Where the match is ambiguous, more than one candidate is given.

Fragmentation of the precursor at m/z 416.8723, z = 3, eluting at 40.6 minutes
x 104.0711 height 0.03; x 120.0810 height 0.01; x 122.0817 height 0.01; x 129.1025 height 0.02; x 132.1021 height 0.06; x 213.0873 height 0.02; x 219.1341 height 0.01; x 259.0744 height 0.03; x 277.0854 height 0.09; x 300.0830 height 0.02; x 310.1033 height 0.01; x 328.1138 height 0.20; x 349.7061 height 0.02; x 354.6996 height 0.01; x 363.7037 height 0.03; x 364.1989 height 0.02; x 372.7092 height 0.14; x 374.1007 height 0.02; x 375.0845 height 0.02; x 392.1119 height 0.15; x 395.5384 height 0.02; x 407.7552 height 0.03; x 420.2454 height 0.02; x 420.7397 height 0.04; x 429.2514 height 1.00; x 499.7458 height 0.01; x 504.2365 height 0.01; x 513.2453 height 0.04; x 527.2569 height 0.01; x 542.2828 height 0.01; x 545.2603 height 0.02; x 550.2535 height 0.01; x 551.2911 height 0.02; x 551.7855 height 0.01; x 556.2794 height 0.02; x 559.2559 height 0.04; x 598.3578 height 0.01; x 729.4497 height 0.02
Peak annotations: 132.10 = y1+ +L, 219.13 = y2+ +S, 429.25 = y8++, 551.29 = y10++ +ED, 277.09 = b2+ +M(ox)E, 392.11 = b3+ +D, 559.26 = b10++, 420.25 = y8-H2O++, 420.74 = y8-NH3++, 542.28 = y10-H2O++, 213.09 = b2-CH4SO+, 259.07 = b2-H2O+, 328.11 = b3-CH4SO+, 374.10 = b3-H2O+, 550.25 = b10-H2O++, 395.54 = precursor-CH4SO+++
Rank 1: M(ox)EDPRRAASSL, very high
Theoretical neutral mass: 1247.5928 Da
Precursor mass error: +1.8 ppm
Intensity explained: 77%
Protein match: POU domain class 2-associating factor 1 (POU2AF1, Q16633)
Position in protein: 220-230
Protein's organism: Homo sapiens

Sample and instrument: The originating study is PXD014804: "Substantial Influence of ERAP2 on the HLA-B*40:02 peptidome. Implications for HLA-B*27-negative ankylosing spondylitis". Origin (species): Homo sapiens. The sample: strain: HMy2.C1R transfected with HLA-B*40:02; material: B lymphoblastoid cells; extract: HLA class I-bound peptides (W6/32 immunoaffinity, acid elution). Enzyme field: none; sample not digested. The peptide ions were fragmented by HCD; the mass spectrometer was Q Exactive.